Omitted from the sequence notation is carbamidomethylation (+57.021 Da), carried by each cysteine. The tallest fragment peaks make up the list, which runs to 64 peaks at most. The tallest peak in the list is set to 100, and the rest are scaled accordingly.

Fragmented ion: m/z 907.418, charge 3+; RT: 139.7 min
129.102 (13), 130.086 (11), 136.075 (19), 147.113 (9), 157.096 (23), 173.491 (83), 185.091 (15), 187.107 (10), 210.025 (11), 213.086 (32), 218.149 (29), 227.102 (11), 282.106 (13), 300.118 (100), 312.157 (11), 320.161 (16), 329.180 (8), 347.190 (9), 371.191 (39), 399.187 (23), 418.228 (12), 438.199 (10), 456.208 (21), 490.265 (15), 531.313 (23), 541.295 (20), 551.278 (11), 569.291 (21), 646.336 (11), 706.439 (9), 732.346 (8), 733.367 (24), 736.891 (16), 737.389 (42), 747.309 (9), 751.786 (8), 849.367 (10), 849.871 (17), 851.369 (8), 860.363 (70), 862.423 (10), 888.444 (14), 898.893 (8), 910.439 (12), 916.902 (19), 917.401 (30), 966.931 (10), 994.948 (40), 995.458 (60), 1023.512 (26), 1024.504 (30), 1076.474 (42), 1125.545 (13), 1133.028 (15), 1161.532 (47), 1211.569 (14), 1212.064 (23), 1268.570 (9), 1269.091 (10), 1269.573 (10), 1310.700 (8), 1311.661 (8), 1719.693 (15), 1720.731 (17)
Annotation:
147.11	y1 +K
218.15	y2 +A
347.19	y3 +E
418.23	y4 +A
531.31	y5 +L
646.34	y6 +D
733.37	y7 +S
1024.50	y9 +YQ
1125.55	y10 +T
747.31	y13²⁺ +CGE[Cation:Na]
1719.69	y15 +PE
860.36	y15²⁺
916.90	y16²⁺ +I
994.95	y18²⁺ +GV
1076.47	y19²⁺ +Y
1133.03	y20²⁺ +L
1161.53	y21²⁺ +G
1268.57	y23²⁺ +DV
185.09	b2 +SP
300.12	b3 +D
399.19	b4 +V
456.21	b5 +G
569.29	b6 +L
732.35	b7 +Y
888.44	b9 +GV
129.10	y1-H2O
130.09	y1-NH3
329.18	y3-H2O
851.37	y15-H2O²⁺
282.11	b3-H2O
438.20	b5-H2O
551.28	b6-H2O
157.10	a2
371.19	a4
541.30	a6
213.09	internal-PD
227.10	internal-PE
312.16	internal-PDV
320.16	internal-YGV
136.08	imm(Y)
917.40	y16²⁺ 13C
995.46	y18²⁺ 13C
Likeliest peptide: SPDVGLYGVIPECGETYQSDLAEAK + a sodium ion in place of a proton (+21.982 Da) (site open)
Confidence: very likely
Not ruled out: none

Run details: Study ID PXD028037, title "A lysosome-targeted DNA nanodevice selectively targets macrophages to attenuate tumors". This one is from Mus musculus. Proteins were cut into peptides with trypsin. Acquired on Orbitrap Fusion Lumos with HCD.